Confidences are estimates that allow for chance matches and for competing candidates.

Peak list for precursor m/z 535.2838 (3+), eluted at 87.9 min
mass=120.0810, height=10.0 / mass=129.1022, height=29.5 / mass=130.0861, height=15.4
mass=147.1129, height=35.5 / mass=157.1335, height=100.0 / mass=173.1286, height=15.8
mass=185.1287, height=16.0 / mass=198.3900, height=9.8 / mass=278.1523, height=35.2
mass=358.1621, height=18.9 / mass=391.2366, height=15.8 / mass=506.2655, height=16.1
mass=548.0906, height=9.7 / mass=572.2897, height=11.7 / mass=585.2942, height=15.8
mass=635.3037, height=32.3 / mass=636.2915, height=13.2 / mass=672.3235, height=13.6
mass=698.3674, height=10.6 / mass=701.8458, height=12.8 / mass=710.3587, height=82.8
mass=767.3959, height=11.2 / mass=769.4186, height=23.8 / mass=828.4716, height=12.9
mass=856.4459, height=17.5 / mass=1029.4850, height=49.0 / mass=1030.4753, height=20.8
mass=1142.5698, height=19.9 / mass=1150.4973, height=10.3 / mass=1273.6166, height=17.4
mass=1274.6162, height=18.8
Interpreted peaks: 129.1022: y1-H2O, 130.0861: y1-NH3, 147.1129: y1, 157.1335: a2, 185.1287: b2, 278.1523: y2, 358.1621: int(LED), 391.2366: y3, 506.2655: y4, 635.3037: y5, 701.8458: y12-NH3++, 710.3587: y12++, 769.4186: b7, 856.4459: b8
Likeliest peptide: ALLREGESLEDLMK (firm, 99%)
Modifications: none
Formula: C68H118N18O24S
Calculated monoisotopic mass: 1602.8287 Da
Share of listed intensity explained: 63%
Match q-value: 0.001
Species: Homo sapiens
Observed mass: 1602.830 Da
Residues the ladder does not order: A1-L2, L3-E7

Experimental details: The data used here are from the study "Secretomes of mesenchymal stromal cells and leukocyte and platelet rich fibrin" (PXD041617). This one is from Homo sapiens. Proteins were digested with trypsin. Instrument and fragmentation method: LTQ Orbitrap Elite, HCD.